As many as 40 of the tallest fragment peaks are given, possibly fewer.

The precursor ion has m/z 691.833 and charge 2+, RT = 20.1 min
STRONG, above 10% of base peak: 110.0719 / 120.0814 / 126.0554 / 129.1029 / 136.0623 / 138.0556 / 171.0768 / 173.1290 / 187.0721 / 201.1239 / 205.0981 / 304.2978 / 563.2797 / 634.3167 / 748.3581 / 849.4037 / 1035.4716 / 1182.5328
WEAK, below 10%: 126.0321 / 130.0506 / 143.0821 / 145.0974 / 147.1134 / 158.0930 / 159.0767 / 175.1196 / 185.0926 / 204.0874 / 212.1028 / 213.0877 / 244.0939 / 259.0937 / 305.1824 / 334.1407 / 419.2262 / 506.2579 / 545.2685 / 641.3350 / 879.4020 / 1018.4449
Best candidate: SIFGETNAGSNSAK
How sure: confident
Modifications: none
Explained intensity: 70%
Neutral mass: 1381.651 Da
Residues the ladder does not order: S1-I2, G4-E5, S12-A13
Annotated peaks:
* 120.0814 = immonium F
* 129.1029 = y1-H2O+
* 147.1134 = y1+
* 159.0767 = SA internal
* 173.1290 = a2+
* 187.0721 = GE internal
* 201.1239 = b2+
* 205.0981 = FG internal
* 305.1824 = y3+
* 334.1407 = FGE internal
* 419.2262 = y4+
* 506.2579 = y5+
* 545.2685 = y6-H2O+
* 563.2797 = y6+
* 634.3167 = y7+
* 748.3581 = y8+
* 849.4037 = y9+
* 1018.4449 = y11-NH3+
* 1035.4716 = y11+
* 1182.5328 = y12+

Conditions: Material from Exaiptasia diaphana was analysed. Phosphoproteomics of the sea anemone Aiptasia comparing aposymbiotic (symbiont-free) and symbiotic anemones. Experimental condition: material: whole anemones; extract: TiO2 phosphopeptide enrichment after high pH fractionation. Digest: trypsin. MS2 fragmentation method: HCD.